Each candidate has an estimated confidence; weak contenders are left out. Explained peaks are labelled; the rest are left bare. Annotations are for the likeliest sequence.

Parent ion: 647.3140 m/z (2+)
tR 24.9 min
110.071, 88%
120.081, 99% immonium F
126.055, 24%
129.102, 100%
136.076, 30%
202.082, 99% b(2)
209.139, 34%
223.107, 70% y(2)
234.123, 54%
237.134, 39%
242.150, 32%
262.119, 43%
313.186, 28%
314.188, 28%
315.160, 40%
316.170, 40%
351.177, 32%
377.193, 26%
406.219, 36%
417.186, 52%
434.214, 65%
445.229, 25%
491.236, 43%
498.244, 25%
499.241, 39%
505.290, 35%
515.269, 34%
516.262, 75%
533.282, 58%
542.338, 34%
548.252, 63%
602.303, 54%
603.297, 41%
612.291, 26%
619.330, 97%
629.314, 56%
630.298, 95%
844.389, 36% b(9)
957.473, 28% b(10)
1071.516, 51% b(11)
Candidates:
#1 SNKGANQSGINFG (prob. 0.90)
PTMs: none | Chemical formula: C53H84N18O20 | Calculated monoisotopic mass: 1292.6109 Da | Precursor error: +1.9 ppm | From protein: Transgelin (LOC103505812, A0A3Q0IKN8) | Residues: 294-306 | Organism: Diaphorina citri

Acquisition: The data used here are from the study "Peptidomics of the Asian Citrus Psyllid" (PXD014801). Sample species: Diaphorina citri. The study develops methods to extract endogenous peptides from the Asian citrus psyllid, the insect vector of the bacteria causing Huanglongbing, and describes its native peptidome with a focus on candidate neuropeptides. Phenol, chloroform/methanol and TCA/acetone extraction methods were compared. Take into account that no protease digestion was applied to these peptides. What were the spectra measured on? Orbitrap Fusion Lumos.